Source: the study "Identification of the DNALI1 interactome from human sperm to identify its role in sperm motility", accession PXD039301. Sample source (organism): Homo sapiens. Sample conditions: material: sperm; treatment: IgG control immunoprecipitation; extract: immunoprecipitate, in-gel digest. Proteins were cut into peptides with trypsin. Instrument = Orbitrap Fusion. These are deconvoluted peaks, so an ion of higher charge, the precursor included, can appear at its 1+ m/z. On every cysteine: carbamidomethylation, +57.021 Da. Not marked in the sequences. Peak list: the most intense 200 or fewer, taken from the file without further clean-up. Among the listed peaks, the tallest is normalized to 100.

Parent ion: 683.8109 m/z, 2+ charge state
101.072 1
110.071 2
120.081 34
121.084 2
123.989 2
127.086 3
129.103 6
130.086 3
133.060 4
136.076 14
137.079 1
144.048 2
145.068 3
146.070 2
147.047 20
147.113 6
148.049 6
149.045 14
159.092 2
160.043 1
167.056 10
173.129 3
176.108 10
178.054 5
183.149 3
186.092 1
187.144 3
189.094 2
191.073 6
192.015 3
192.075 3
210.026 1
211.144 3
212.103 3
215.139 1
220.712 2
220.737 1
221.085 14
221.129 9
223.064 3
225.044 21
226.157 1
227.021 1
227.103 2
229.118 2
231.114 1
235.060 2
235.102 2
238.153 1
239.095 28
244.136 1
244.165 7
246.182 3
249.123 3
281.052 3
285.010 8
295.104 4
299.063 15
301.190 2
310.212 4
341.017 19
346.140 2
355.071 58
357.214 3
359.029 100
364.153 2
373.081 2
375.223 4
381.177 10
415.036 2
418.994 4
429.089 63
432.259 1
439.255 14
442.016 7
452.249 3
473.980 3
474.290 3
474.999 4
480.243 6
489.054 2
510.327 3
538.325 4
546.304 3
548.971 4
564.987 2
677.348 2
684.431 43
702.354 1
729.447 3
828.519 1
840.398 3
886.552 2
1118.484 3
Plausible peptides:
1. FTDYYMNWVK	fairly confident, 90%
Calculated monoisotopic mass: 1365.6064 Da
Error: +0.6 ppm
Explained intensity: 14%
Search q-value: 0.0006
Fragment assignments: F immonium at 120.08 | Y immonium at 136.08 | a2 at 221.13 | y1-H2O at 129.10 | y1 at 147.11 | y8 at 1118.48 | b2 at 249.12 | y2 at 246.18 | y6 at 840.40 | y1-NH3 at 130.09 | y4 at 546.30 | b3-H2O at 346.14 | b3 at 364.15 | F immonium 13C at 121.08 | y5 at 677.35 | W immonium at 159.09 | b2-H2O at 231.11 | y3 at 432.26 | Y immonium 13C at 137.08